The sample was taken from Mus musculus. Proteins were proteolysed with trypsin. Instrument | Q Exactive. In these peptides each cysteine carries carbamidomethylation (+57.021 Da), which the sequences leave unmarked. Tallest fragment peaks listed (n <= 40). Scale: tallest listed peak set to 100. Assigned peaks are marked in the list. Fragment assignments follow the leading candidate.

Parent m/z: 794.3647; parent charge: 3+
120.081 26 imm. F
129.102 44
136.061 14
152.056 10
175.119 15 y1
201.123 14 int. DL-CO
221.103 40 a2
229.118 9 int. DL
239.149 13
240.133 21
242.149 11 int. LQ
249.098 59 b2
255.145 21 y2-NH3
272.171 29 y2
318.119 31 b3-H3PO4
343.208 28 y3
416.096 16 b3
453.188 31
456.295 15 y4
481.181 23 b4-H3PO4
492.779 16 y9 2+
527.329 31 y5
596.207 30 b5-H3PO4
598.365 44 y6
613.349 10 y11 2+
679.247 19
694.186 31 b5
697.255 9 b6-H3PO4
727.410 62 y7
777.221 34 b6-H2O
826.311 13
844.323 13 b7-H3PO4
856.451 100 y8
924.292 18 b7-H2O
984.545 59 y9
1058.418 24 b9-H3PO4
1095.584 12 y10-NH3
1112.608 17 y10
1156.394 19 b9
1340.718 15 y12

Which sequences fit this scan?
(-17.03)-QHS(+79.97)YDTFVDLQKEEAALAPR - 99%

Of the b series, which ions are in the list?
b2, b3, b5 and b9.